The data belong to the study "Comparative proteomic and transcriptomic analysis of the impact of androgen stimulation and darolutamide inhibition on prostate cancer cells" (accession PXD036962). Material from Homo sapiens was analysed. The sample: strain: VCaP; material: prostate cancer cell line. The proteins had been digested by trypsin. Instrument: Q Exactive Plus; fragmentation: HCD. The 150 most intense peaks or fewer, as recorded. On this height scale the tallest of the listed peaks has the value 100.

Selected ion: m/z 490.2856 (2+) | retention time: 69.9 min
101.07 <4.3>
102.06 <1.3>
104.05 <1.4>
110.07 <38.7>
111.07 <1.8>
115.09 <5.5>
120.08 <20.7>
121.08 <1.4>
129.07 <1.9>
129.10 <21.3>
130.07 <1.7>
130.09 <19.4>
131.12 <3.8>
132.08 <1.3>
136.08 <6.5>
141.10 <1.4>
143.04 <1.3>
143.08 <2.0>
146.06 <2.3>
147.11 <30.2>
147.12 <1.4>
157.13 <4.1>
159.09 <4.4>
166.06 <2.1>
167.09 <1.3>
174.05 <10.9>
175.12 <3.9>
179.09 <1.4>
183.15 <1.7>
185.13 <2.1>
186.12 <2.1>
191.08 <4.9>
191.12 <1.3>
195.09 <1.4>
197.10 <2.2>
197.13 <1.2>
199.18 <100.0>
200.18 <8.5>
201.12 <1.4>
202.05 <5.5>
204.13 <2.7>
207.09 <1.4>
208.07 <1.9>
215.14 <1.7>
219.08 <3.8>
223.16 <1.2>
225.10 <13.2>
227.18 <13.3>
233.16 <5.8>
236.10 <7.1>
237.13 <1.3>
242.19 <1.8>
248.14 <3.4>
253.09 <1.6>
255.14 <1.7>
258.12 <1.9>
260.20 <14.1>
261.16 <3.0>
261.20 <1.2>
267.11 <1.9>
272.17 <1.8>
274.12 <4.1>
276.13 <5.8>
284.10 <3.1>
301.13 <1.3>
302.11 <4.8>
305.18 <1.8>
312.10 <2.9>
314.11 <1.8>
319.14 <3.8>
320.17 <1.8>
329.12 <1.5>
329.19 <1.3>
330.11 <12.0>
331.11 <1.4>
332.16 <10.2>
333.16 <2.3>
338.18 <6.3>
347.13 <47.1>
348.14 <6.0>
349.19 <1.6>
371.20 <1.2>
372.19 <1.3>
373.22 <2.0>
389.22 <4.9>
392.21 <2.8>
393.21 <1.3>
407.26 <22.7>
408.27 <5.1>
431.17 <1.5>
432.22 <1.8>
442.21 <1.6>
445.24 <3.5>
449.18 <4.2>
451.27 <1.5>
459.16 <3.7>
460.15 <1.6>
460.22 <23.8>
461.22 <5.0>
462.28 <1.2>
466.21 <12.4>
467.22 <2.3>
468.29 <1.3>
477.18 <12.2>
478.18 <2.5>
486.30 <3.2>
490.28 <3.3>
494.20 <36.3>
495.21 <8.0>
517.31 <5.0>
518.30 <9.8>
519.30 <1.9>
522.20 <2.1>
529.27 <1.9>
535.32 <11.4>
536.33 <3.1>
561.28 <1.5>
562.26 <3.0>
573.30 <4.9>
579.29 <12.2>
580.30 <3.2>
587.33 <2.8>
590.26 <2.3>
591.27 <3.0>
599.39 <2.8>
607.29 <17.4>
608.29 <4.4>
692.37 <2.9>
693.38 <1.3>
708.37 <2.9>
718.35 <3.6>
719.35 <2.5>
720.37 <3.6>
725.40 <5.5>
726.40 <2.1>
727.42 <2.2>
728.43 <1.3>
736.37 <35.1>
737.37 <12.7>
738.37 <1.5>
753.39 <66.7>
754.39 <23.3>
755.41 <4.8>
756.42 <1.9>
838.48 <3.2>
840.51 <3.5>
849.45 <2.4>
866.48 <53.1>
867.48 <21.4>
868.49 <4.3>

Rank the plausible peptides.
IIW(diox)QFIK
ID confidence: probable

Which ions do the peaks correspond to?
147.11  y1
260.20  y2
407.26  y3
535.32  y4
753.39  y5
866.48  y6
227.18  b2
445.24  b3
573.30  b4
720.37  b5
129.10  y1-H2O
130.09  y1-NH3
242.19  y2-H2O
517.31  y4-H2O
518.30  y4-NH3
736.37  y5-NH3
849.45  y6-NH3
199.18  a2
490.28  precursor++
233.16  internal-FI-CO
248.14  internal-QF-CO
261.16  internal-FI
276.13  internal-QF
319.14  internal-W(diox)Q-CO
332.16  internal-IW(diox)
347.13  internal-W(diox)Q
389.22  internal-QFI
460.22  internal-IW(diox)Q
494.20  internal-W(diox)QF
607.29  internal-IW(diox)QF
101.07  immonium Q
120.08  immonium F
159.09  immonium W
121.08  immonium F isotope
200.18  a2 isotope
261.20  y2 isotope
333.16  internal-IW(diox) isotope
348.14  internal-W(diox)Q isotope
408.27  y3 isotope
461.22  internal-IW(diox)Q isotope
495.21  internal-W(diox)QF isotope
519.30  y4-NH3 isotope
536.33  y4 isotope
608.29  internal-IW(diox)QF isotope
737.37  y5-NH3 isotope
738.37  y5-NH3 2nd isotope
754.39  y5 isotope
867.48  y6 isotope

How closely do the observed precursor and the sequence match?
Against the calculated m/z of 490.2842, the error is +2.8 ppm.